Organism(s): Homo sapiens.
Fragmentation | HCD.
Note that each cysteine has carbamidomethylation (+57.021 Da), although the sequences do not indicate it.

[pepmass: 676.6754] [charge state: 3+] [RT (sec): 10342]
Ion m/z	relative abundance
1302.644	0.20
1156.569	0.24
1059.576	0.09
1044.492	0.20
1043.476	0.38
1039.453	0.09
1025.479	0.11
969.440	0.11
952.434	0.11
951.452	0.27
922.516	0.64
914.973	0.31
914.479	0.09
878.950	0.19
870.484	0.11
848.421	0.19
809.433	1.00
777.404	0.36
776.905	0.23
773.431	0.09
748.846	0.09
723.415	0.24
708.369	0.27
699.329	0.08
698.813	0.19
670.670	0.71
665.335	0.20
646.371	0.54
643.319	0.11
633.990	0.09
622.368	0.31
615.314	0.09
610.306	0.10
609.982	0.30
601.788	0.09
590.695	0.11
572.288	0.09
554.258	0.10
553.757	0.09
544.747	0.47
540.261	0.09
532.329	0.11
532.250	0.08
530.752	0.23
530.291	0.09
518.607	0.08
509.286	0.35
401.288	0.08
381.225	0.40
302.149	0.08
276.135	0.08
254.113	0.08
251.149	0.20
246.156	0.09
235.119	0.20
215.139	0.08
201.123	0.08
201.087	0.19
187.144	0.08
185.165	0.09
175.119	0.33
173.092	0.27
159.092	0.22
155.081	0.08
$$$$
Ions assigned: 173.092: a2, 175.119: y1, 201.087: b2, 251.149: HL internal, 254.113: b3-18, 276.135: AGF internal, 401.288: y3, 530.291: y8^2+, 532.329: y4, 544.747: b10-18^2+, 553.757: b10^2+, 554.258: b10^2+ iso1, 601.788: b11-17^2+, 609.982: y15^3+, 643.319: y10-17^2+, 646.371: y5, 670.670: precursor-18^3+, 708.369: y11^2+, 748.846: b13^2+, 776.905: y12^2+, 777.404: y12^2+ iso1, 809.433: y6, 878.950: y14^2+, 914.479: y15^2+, 922.516: y7, 969.440: b9, 1059.576: y8
Best candidate: EAAGFHLNEHLYNMIIR, firm
PTMs: none; Calculated mass: 2027.0047 Da; Intensity explained: 54%; Species: Homo sapiens; Residues the ladder does not order: E1-A2, G4-F5, L7-E9